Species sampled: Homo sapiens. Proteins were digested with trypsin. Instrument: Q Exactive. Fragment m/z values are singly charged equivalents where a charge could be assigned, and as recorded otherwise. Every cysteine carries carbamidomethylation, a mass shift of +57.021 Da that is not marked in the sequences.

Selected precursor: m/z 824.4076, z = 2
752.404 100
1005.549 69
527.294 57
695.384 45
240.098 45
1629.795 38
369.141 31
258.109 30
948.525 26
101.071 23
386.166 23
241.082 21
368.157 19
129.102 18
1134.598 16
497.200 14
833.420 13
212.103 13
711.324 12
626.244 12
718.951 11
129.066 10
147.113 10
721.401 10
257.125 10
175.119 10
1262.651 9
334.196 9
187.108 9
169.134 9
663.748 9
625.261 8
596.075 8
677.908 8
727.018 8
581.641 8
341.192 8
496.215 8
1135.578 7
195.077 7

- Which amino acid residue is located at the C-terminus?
  Alanine, i.e. A.

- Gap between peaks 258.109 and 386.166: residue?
  Observed 128.057, residue mass 128.059, matched to glutamine (Q).

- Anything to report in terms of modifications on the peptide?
  No, none.

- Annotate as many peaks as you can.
  y2	187.108
y5	527.294
y7	695.384
y8	752.404
y10	948.525
y11	1005.549
y12	1134.598
y13	1262.651
b2	258.109
b3	386.166
b2-H2O	240.098
b2-NH3	241.082
b3-H2O	368.157
b3-NH3	369.141
b4-H2O	496.215
b4-NH3	497.200
b5-H2O	625.261
b5-NH3	626.244
a1	101.071
QQ internal	257.125
PSR internal	341.192

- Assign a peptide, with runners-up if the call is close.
  QEQQEGPVGPAPSRPA
Estimated confidence: 0.99
Alternative assignments: none in contention